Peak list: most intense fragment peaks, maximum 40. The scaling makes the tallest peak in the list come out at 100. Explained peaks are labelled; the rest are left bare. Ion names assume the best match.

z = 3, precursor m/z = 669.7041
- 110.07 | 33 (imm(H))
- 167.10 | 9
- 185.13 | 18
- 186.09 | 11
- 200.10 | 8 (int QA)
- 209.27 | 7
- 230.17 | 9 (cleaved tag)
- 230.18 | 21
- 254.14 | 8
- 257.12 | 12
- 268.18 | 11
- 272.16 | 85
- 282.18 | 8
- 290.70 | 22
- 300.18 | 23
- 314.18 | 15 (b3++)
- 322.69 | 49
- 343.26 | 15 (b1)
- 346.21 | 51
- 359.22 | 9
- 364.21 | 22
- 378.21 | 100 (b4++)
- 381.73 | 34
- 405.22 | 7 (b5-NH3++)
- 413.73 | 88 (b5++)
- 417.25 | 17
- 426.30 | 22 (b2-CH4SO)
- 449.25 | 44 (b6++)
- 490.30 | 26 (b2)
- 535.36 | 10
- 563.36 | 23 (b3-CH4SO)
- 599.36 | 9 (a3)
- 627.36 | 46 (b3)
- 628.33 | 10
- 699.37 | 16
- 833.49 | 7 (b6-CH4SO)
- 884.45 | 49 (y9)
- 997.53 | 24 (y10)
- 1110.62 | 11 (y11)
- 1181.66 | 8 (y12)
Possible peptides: {"[TMT6plex]-LM[Oxidation]HQAALLGGLIQDAPN": 0.98}
PTMs: a TMT 6/10/11-plex tag on the N-terminus and oxidation on M2
Elemental formula: C85[13C]4H148N23[15N]O26S
Calculated monoisotopic mass: 2006.0822 Da
Share of listed intensity explained: 55%
Source protein: Thioredoxin reductase 2, mitochondrial (TXNRD2, Q9NNW7)
Position in protein: 96-112
Taxon: Homo sapiens
Residues the ladder does not order: G9-N17

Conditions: Biological source: Homo sapiens. Sample conditions: run type: fraction series; material: cells; fraction: 7. The proteins underwent trypsin digestion. Acquired on Q Exactive HF with HCD.